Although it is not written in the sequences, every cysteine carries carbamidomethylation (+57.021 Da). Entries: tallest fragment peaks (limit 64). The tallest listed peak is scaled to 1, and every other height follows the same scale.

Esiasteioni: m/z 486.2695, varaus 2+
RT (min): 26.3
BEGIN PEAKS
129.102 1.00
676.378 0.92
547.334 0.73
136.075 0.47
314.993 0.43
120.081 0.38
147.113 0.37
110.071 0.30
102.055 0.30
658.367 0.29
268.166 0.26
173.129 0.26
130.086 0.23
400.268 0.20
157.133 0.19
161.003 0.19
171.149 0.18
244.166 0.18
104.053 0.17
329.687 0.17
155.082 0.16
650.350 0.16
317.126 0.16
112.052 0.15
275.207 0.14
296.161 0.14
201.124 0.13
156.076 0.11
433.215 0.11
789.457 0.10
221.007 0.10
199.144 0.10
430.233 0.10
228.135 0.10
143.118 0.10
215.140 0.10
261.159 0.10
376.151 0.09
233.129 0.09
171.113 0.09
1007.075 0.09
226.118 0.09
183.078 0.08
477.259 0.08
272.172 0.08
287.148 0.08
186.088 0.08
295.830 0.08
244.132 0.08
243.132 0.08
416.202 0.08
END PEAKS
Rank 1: [Gln->pyro-Glu]-QAIEFRPK
Certainty: high, 99%
Mods: cyclisation to pyroglutamate on the N-terminus; Formula: C45H70N12O12; Monoisotopic mass: 970.5236 Da; Mass error: +0.9 ppm; Share of listed intensity explained: 55%; Order not fixed by the main ion series: Q1-A2
Fragment ions: y1 at 147.113 | y2 at 244.166 | y3 at 400.268 | y4 at 547.334 | y5 at 676.378 | y6 at 789.457 | b2 at 183.078 | b3 at 296.161 | y1-H2O at 129.102 | y1-NH3 at 130.086 | y5-H2O at 658.367 | y5-H2O++ at 329.687 | a2 at 155.082 | a3 at 268.166 | precursor-H2O++ at 477.259 | int IE-CO at 215.140 | int IE at 243.132 | imm. E at 102.055 | imm. F at 120.081

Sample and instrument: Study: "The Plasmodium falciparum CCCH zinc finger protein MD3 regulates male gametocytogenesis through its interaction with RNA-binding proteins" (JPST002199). Conditions of this sample: organism: Plasmodium falciparum. The peptides come from proteins digested with trypsin. The technique used to fragment the peptides was HCD.